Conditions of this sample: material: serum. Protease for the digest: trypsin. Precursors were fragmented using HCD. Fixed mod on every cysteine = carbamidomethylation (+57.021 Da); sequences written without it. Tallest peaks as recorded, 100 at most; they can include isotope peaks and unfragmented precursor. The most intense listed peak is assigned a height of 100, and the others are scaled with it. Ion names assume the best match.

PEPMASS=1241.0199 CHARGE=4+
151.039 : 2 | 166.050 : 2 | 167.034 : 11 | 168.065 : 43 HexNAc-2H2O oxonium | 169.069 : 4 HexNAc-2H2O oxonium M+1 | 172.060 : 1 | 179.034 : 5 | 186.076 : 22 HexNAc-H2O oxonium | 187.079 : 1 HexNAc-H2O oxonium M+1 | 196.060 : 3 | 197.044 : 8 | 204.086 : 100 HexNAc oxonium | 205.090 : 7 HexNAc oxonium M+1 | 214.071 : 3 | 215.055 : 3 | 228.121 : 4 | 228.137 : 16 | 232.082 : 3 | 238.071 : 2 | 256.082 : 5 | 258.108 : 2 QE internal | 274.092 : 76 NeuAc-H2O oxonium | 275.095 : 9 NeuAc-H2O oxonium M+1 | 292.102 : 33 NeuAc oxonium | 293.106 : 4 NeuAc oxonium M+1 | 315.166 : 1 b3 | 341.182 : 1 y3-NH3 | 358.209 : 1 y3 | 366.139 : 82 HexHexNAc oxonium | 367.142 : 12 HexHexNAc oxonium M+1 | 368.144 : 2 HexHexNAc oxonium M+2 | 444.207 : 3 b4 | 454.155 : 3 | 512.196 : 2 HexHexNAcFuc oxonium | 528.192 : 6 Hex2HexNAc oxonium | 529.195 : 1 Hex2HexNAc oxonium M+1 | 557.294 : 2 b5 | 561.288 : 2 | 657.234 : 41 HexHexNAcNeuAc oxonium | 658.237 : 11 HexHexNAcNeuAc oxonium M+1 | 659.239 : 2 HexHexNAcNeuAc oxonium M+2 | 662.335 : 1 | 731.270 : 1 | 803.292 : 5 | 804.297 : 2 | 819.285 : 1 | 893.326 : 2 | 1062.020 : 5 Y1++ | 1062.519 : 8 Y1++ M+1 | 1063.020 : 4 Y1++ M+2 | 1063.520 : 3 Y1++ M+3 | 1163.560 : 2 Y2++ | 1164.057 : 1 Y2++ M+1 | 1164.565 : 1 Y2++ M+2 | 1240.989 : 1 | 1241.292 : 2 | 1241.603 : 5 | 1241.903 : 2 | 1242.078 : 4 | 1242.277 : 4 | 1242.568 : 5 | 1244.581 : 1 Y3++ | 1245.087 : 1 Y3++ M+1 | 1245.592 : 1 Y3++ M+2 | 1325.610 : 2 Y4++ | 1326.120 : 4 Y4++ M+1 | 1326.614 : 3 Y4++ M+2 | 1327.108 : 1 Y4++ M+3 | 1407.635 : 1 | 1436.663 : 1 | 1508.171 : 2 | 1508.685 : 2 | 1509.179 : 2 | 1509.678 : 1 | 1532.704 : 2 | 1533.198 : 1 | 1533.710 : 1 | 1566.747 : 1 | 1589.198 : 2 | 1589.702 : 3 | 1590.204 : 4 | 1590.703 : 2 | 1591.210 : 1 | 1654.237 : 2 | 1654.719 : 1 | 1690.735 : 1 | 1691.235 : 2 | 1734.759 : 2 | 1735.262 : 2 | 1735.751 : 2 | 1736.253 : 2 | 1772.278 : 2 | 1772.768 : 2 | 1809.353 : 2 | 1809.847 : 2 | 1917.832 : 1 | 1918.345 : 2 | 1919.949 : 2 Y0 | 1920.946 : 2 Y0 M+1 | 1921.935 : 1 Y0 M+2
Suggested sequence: SVQEIQATFFYFTPN[Glycan:HexNAc5Hex8Fuc1NeuAc2]K picked at isotope +1
Conf.: high, 90%
Calculated monoisotopic mass: 4959.0147 Da
Measured neutral mass: 4960.050 Da (M+1 peak)
Residues the ladder does not order: S1-Q3, Q6-T13, P14-K16